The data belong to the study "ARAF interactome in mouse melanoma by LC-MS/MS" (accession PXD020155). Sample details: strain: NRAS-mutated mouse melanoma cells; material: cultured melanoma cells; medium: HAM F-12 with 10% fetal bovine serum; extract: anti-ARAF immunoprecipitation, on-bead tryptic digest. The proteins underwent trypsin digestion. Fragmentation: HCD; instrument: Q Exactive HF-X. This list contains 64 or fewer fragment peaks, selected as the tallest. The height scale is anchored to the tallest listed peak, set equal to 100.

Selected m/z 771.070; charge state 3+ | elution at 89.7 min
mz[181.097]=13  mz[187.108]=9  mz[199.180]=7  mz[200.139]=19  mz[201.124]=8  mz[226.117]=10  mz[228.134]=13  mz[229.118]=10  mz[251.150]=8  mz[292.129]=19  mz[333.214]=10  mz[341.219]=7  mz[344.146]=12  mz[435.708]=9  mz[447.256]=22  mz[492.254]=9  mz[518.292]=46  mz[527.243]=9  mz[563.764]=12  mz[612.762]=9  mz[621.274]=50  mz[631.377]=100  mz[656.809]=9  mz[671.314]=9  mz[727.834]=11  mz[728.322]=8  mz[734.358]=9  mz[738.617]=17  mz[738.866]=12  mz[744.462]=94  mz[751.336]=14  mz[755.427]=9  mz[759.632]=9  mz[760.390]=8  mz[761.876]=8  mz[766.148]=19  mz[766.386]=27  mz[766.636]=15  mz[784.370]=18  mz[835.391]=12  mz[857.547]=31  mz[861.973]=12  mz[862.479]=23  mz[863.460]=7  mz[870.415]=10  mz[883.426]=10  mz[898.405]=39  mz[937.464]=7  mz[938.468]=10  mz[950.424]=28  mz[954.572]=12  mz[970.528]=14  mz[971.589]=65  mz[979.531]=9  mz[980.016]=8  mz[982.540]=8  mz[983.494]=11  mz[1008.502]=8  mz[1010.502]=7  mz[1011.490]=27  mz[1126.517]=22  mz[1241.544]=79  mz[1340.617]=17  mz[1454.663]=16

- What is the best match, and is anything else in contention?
  YQSRESFLDDVNLILANSVK (very strong)

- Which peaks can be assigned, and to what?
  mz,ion
187.108,int. SV
200.139,int. NL-CO
201.124,int. LD-CO
228.134,int. NL
229.118,int. LD
292.129,b2
333.214,y3
341.219,int. NLI
344.146,int. LDD
447.256,y4
518.292,y5
563.764,b9^2
612.762,b10-NH3^2
621.274,b10^2
631.377,y6
727.834,b12^2
744.462,y7
751.336,b6
784.370,b13^2
857.547,y8
870.415,a7
898.405,b7
971.589,y9
983.494,a8
1011.490,b8
1126.517,b9
1241.544,b10
1340.617,b11
1454.663,b12

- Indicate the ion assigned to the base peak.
  That's y6 at m/z 631.377, in other words the last 6 residues (LANSVK), charge 1+.

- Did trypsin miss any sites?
  Yes: after R4 (1 in all).

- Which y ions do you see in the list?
  y3, y4, y5, y6, y7, y8 and y9.

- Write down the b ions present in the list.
  b2, b6, b7, b8, b9, b10, b11, b12 and b13.